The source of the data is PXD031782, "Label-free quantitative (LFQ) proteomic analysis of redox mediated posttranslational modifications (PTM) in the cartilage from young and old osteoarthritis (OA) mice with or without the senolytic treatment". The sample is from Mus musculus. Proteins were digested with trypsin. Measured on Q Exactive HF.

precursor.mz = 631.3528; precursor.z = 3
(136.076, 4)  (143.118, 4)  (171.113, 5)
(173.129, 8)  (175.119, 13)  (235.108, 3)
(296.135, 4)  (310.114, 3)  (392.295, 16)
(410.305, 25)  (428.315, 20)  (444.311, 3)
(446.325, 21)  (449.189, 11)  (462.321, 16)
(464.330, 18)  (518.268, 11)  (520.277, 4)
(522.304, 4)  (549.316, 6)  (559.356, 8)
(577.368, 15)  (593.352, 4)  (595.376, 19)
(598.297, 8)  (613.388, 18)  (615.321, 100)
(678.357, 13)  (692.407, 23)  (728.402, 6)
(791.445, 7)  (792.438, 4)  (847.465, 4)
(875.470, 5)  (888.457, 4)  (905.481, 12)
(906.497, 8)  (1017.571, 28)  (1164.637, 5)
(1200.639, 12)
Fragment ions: a2 at 143.118 | b2 at 171.113 | y1 at 175.119 | int. SHA at 296.135 | y4 at 518.268 | y5-NH3 at 598.297 | y5 at 615.321 | b7 at 692.407 | y6 at 728.402 | y7 at 875.470 | b10 at 1017.571 | b11 at 1164.637 | y10 at 1200.639
Peptide call: VALLSHAPLDFLPNTQR
P(correct): 0.90
Mods: none; Molecular formula: C86H138N24O24; Error: +2.6 ppm; Explained intensity: 45%; Taxon: Mus musculus; Neutral mass: 1891.037 Da; Stretches of unproven order: V1-A2, L3-A7, P8-D10, N14-Q16